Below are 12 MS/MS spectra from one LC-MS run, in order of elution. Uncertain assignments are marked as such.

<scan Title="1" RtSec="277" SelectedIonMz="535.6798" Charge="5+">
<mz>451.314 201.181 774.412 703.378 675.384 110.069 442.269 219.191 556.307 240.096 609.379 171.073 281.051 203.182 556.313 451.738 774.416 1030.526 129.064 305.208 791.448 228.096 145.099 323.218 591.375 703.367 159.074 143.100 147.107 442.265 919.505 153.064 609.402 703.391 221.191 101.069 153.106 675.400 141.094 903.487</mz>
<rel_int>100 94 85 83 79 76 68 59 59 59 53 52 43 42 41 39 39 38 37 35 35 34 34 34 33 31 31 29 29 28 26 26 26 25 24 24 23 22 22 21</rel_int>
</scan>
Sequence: (itraq8)-HGGFAQQQSTGSTGASTSAGTK(itraq8)
Probability: 90%
Modifications: an iTRAQ 8-plex tag on the N-terminus and an iTRAQ 8-plex tag on K22
Molecular formula: C97[13C]14H180N34[15N]2O40
Precursor mass error: +2.2 ppm
Explained intensity: 41%
Bond coverage: 8 of 21
Fragment assignments: [(451.314, "y1"), (703.378, "b4"), (675.384, "a4"), (110.069, "Imm-H"), (442.269, "b1"), (609.379, "y3"), (556.313, "b3"), (451.738, "b6++"), (774.416, "b5"), (1030.526, "b7"), (305.208, "whole tag"), (591.375, "y3-H2O"), (101.069, "Imm-Q")]

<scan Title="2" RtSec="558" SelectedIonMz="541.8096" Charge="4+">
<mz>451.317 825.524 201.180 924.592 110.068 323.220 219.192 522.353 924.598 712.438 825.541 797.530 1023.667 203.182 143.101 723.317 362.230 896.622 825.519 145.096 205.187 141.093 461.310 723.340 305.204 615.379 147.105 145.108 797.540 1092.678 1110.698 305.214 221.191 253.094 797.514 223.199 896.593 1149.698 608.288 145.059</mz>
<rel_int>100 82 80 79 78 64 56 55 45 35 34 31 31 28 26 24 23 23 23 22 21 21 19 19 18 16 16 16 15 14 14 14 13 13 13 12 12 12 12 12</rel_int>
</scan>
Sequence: (itraq8)-RGPPLVVSGSDDGTAK(itraq8)
Probability: 99%
Modifications: an iTRAQ 8-plex tag on the N-terminus and an iTRAQ 8-plex tag on K16
Molecular formula: C79[13C]14H158N26[15N]2O30
Precursor mass error: -0.7 ppm
Explained intensity: 42%
Bond coverage: 9 of 15
Fragment assignments: [(451.317, "y1"), (825.524, "b5"), (924.592, "b6"), (522.353, "y2"), (712.438, "b4"), (797.530, "a5"), (1023.667, "b7"), (461.310, "b1"), (615.379, "b3"), (1092.678, "b8-H2O"), (1110.698, "b8"), (305.214, "whole tag"), (896.593, "a6"), (1149.698, "b9-H2O")]

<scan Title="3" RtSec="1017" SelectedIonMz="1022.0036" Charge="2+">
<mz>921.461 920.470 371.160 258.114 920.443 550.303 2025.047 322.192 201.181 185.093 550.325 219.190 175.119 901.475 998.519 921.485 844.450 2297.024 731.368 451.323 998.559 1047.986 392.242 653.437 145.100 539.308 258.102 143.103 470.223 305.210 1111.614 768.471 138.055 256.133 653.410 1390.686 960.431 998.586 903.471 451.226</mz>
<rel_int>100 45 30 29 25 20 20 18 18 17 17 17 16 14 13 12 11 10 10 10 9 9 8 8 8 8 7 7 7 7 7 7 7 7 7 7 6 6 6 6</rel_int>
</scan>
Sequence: (itraq8)-SFTGFGTTGDDTTK(itraq8)
Probability: 90%
Modifications: an iTRAQ 8-plex tag on the N-terminus and an iTRAQ 8-plex tag on K14
Molecular formula: C75[13C]14H139N21[15N]2O31
Precursor mass error: -24.0 ppm
Explained intensity: 11%
Bond coverage: 6 of 13
Fragment assignments: [(901.475, "b6"), (844.450, "b5"), (451.323, "y1"), (392.242, "b1"), (539.308, "b2"), (305.210, "whole tag"), (653.410, "y3")]

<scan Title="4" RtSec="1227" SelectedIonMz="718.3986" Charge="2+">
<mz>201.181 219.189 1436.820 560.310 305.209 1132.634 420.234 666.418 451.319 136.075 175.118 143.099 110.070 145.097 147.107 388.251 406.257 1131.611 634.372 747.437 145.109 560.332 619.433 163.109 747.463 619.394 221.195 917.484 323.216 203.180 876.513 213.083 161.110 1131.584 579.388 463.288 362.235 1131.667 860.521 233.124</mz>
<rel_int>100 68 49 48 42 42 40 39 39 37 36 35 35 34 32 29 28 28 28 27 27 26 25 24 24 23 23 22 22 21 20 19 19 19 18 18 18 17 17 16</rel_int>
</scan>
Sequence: (itraq8)-TIELDASLGGR
Probability: 90%
Modifications: an iTRAQ 8-plex tag on the N-terminus
Molecular formula: C54[13C]7H106N17[15N]O21
Precursor mass error: -11.0 ppm
Explained intensity: 16%
Bond coverage: 4 of 10
Fragment assignments: [(560.310, "y6"), (305.209, "whole tag"), (175.118, "y1"), (406.257, "b1"), (917.484, "y9"), (876.513, "b5")]

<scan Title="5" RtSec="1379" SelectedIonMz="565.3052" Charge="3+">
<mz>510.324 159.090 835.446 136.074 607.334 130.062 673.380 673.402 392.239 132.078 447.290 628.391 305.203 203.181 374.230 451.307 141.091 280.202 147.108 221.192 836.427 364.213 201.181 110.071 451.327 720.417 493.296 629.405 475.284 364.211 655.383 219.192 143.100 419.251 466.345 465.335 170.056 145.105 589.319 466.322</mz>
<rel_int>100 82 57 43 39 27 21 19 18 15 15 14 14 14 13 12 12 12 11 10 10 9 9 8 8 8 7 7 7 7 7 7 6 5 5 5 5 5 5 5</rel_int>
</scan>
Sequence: (itraq8)-NTSVEWRIDNR
Probability: 90%
Modifications: an iTRAQ 8-plex tag on the N-terminus
Molecular formula: C65[13C]7H116N23[15N]O23
Precursor mass error: +5.2 ppm
Explained intensity: 31%
Bond coverage: 5 of 10
Fragment assignments: [(159.090, "Imm-W"), (835.446, "b5"), (607.334, "b3"), (673.380, "y5"), (419.251, "b1"), (589.319, "b7++")]

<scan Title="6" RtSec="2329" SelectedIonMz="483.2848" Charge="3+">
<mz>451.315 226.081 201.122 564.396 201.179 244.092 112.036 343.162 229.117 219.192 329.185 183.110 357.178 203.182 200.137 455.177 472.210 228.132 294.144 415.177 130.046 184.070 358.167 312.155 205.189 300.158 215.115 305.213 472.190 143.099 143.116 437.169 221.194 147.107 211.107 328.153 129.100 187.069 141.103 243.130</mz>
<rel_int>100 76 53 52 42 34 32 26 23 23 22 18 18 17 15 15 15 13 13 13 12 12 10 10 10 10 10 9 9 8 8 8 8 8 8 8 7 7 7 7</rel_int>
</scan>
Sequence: (ac)-SNIDIEGILK(itraq8)
Probability: 99%
Modifications: acetylation on the N-terminus and an iTRAQ 8-plex tag on K10
Molecular formula: C57[13C]7H110N15[15N]O21
Precursor mass error: +6.1 ppm
Explained intensity: 60%
Bond coverage: 5 of 9
Fragment assignments: [(451.315, "y1"), (226.081, "b2-H2O"), (201.122, "int(ID-CO)"), (564.396, "y2"), (244.092, "b2"), (343.162, "int(NID)"), (229.117, "int(ID)"), (329.185, "a3"), (357.178, "b3"), (200.137, "int(NI-CO)"), (455.177, "b4-NH3"), (472.210, "b4"), (228.132, "int(NI)"), (305.213, "whole tag"), (187.069, "int(EG)")]

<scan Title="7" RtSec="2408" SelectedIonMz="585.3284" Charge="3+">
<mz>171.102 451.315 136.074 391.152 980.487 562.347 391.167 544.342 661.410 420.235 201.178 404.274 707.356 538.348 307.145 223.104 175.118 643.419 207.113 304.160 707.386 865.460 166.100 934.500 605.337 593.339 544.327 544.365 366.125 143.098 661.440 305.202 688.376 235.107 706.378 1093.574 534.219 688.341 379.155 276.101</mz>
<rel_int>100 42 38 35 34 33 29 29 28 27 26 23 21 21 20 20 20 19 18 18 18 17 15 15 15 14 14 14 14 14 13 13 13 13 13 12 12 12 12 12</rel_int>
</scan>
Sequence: (itraq8)-VASVIDSANALSFR
Probability: 99%
Modifications: an iTRAQ 8-plex tag on the N-terminus
Molecular formula: C70[13C]7H128N21[15N]O24
Precursor mass error: -2.5 ppm
Explained intensity: 28%
Bond coverage: 8 of 13
Fragment assignments: [(980.487, "y9"), (562.347, "b3"), (544.342, "b3-H2O"), (661.410, "b4"), (404.274, "b1"), (175.118, "y1"), (643.419, "b4-H2O"), (707.386, "y6"), (865.460, "y8"), (593.339, "y5"), (1093.574, "y10")]

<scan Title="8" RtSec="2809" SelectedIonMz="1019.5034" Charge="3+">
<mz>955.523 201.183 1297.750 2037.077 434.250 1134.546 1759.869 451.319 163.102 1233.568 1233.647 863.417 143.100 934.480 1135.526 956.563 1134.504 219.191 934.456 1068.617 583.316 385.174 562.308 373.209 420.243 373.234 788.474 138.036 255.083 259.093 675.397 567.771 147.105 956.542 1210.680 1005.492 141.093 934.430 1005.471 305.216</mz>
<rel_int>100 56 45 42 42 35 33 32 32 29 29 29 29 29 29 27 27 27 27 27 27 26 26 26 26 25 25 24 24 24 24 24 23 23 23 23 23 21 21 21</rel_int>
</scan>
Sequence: (itraq8)-EGNEEAAEVVEANLSAALPSAEVVPTR
Probability: 90%
Modifications: an iTRAQ 8-plex tag on the N-terminus
Molecular formula: C123[13C]7H214N35[15N]O48
Precursor mass error: -24.0 ppm
Explained intensity: 29%
Bond coverage: 10 of 26
Fragment assignments: [(955.523, "y9"), (434.250, "b1"), (1759.869, "b14"), (1233.568, "b9"), (863.417, "b5"), (1134.504, "b8"), (1068.617, "y10"), (1210.680, "y12"), (934.430, "b6"), (1005.471, "b7")]

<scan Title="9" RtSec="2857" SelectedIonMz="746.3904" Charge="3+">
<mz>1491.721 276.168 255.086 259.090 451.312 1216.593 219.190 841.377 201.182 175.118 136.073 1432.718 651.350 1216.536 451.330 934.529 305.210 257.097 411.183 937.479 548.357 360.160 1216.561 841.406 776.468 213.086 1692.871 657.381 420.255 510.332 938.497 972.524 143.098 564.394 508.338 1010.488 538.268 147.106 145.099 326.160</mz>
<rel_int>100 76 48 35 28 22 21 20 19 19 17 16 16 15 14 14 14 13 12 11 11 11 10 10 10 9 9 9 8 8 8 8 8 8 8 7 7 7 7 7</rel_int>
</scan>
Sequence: (itraq8)-IAFGYDPQYLNLSFER
Probability: 60%
Lower-ranked matches: something unlisted (40%)
Fragment assignments: [(175.118, "y1"), (136.073, "Imm-Y"), (651.350, "y5"), (305.210, "whole tag"), (538.268, "y4")]

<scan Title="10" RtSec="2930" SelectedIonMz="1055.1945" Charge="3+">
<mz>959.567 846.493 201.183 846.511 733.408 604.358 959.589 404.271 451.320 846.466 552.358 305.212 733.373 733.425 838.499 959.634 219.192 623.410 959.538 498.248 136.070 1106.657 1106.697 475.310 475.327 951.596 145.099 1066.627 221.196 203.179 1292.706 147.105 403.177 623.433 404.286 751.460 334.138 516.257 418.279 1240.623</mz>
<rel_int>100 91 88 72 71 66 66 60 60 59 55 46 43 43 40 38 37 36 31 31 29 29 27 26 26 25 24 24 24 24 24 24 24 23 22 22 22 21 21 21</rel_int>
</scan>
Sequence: (itraq8)-VAEELIFGESEVTSGASSDLSQATK(itraq8)
Probability: 99%
Modifications: an iTRAQ 8-plex tag on the N-terminus and an iTRAQ 8-plex tag on K25
Molecular formula: C122[13C]14H223N33[15N]2O50
Precursor mass error: -24.5 ppm
Explained intensity: 46%
Bond coverage: 15 of 24
Fragment assignments: [(959.567, "b6"), (846.493, "b5"), (733.408, "b4"), (604.358, "b3"), (451.320, "y1"), (552.358, "y2"), (305.212, "whole tag"), (838.499, "y5"), (623.410, "y3"), (1106.657, "b7"), (475.310, "b2"), (951.596, "y6"), (1066.627, "y7"), (1292.706, "b9"), (404.286, "b1"), (751.460, "y4")]

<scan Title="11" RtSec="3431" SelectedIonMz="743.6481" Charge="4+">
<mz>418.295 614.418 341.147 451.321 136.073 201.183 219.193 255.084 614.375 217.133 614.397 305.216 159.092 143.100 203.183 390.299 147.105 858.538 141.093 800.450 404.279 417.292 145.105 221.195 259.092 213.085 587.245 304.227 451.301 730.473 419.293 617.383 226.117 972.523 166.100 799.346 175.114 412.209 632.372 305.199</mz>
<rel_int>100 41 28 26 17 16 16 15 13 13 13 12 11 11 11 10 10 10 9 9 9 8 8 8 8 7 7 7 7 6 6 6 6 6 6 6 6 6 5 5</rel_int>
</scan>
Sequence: (itraq8)-IPVPFPDPAGDYTVLIGDWYK(itraq8)
Probability: 90%
Modifications: an iTRAQ 8-plex tag on the N-terminus and an iTRAQ 8-plex tag on K21
Molecular formula: C129[13C]14H211N29[15N]2O37
Precursor mass error: -12.1 ppm
Explained intensity: 54%
Bond coverage: 7 of 20
Fragment assignments: [(418.295, "b1"), (614.418, "b3"), (341.147, "int(DPAG)"), (451.321, "y1"), (136.073, "Imm-Y"), (614.375, "y2"), (159.092, "Imm-W"), (390.299, "a1"), (858.538, "b5"), (800.450, "y3"), (213.085, "int(PD)"), (226.117, "int(PAG)"), (972.523, "y5")]

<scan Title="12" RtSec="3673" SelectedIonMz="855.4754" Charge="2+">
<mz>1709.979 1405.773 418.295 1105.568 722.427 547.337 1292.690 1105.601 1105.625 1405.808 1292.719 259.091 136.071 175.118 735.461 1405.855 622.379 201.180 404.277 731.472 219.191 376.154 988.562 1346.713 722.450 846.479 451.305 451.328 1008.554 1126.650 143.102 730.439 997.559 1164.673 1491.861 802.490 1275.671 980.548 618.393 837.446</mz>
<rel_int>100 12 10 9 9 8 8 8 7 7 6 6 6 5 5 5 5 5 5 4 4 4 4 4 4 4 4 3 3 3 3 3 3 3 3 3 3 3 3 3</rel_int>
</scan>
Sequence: (itraq8)-LEALAADLYALSR
Probability: 99%
Modifications: an iTRAQ 8-plex tag on the N-terminus
Molecular formula: C70[13C]7H128N19[15N]O23
Precursor mass error: -17.8 ppm
Explained intensity: 54%
Bond coverage: 7 of 12
Fragment assignments: [(1709.979, "prec"), (418.295, "b1"), (722.427, "y6"), (547.337, "b2"), (1292.690, "y12"), (175.118, "y1"), (731.472, "b4"), (988.562, "b7"), (846.479, "prec-H2O++"), (802.490, "b5"), (1275.671, "y12-NH3"), (837.446, "y7")]

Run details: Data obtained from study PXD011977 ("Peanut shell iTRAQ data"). The sample was sourced from Arachis hypogaea. Experimental condition: run type: fraction series; material: shell; extract: high-pH reversed-phase peptide fraction; itraq channels: mixed treatment conditions. Protein cleavage by trypsin. The measurements were made on TripleTOF 5600.